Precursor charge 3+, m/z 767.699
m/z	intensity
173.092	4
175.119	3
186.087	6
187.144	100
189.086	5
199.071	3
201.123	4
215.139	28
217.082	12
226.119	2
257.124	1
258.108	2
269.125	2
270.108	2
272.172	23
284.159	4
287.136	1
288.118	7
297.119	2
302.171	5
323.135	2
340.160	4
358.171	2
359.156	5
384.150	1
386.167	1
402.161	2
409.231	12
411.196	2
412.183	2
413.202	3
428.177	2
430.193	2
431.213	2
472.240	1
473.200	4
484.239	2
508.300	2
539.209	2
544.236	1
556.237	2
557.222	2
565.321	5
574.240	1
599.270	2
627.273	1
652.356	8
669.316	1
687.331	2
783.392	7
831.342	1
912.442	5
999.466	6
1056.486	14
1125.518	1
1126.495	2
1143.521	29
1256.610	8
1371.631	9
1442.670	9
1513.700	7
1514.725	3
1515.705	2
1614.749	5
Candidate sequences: {"TLSEANATAADISGSEMSGVHPR": 0.99}
Monoisotopic mass: 2300.0703 Da; Bond coverage: 19 of 22; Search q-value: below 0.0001; Protein match: Uncharacterized protein (LtaPh_0503500, A0A640K7X8); Location: 79-101; Organism: Leishmania tarentolae; Observed mass: 2300.075 Da
Explained peaks: 175.119 (y1), 272.172 (y2), 409.231 (y3), 508.300 (y4), 565.321 (y5), 652.356 (y6), 783.392 (y7), 912.442 (y8), 999.466 (y9), 1056.486 (y10), 1143.521 (y11), 1256.610 (y12), 1371.631 (y13), 1442.670 (y14), 1513.700 (y15), 1614.749 (y16), 215.139 (b2), 302.171 (b3), 431.213 (b4), 687.331 (b7), 1125.518 (y11-H2O), 1126.495 (y11-NH3), 284.159 (b3-H2O), 413.202 (b4-H2O), 484.239 (b5-H2O), 599.270 (b6-NH3), 669.316 (b7-H2O), 187.144 (a2), 173.092 (AT internal), 186.087 (AN internal), 189.086 (SE-CO internal), 199.071 (SE-H2O internal), 201.123 (LS internal), 217.082 (SE internal), 257.124 (ANA internal), 258.108 (AAD internal), 269.125 (NAT-H2O internal), 270.108 (SEA-H2O internal), 287.136 (NAT internal), 288.118 (SEA internal), 358.171 (ANAT internal), 359.156 (TAAD internal), 386.167 (EANA internal), 402.161 (SEAN internal)

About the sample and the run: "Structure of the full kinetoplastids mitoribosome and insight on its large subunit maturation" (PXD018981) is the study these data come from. The study's record names Leishmania tarentolae and Trypanosoma cruzi cruzi. enzyme=trypsin. These are HCD spectra acquired on Q Exactive.